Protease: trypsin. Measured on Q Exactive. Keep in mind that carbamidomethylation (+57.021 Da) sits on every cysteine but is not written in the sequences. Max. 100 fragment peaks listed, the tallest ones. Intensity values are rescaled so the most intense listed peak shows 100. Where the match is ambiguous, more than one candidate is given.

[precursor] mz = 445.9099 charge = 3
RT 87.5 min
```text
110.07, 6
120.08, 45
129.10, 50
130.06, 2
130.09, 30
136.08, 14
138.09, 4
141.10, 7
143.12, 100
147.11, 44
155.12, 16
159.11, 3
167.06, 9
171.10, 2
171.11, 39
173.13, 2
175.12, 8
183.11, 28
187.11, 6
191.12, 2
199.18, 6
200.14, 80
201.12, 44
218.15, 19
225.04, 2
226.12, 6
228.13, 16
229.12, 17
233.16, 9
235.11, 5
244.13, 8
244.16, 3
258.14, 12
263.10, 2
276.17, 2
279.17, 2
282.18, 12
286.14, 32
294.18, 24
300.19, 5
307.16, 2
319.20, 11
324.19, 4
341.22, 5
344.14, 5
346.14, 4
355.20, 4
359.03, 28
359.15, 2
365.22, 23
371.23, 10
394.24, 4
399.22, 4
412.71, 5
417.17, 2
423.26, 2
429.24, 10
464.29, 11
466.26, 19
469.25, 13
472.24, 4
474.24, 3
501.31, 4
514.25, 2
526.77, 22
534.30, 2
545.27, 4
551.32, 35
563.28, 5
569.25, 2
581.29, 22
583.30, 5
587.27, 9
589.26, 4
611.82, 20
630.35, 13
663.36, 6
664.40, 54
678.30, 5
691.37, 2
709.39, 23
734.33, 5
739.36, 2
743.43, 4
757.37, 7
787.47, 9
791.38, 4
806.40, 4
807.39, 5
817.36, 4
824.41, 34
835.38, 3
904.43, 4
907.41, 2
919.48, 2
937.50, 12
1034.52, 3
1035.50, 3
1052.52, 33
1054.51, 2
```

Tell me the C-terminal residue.
Lysine (K)

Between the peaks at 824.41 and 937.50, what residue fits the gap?
The separation is 113.09, consistent with leucine or isoleucine (L/I) at residue mass 113.08.

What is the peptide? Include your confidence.
- LGIDLDKDFTAK, secure

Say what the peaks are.
147.11 y1, 218.15 y2, 319.20 y3, 466.26 y4, 581.29 y5, 709.39 y6, 355.20 y6^2, 824.41 y7, 412.71 y7^2, 937.50 y8, 469.25 y8^2, 1052.52 y9, 526.77 y9^2, 583.30 y10^2, 611.82 y11^2, 171.11 b2, 399.22 b4, 129.10 y1-H2O, 130.09 y1-NH3, 200.14 y2-H2O, 201.12 y2-NH3, 563.28 y5-H2O, 691.37 y6-H2O, 806.40 y7-H2O, 807.39 y7-NH3, 919.48 y8-H2O, 1034.52 y9-H2O, 1035.50 y9-NH3, 143.12 a2, 371.23 a4, 229.12 int(ID), 235.11 int(DF-CO), 244.13 int(DK), 263.10 int(DF), 286.14 int(GID), 344.14 int(DLD), 359.15 int(DKD), 472.24 int(DLDK), 120.08 immonium F
Likely also present: NLLSVAFK, charge 2, m/z 446.27; its peaks: 228.13 b2, 294.18 y2, 341.22 b3, 365.22 y3, 464.29 y4, 551.32 y5, 664.40 y6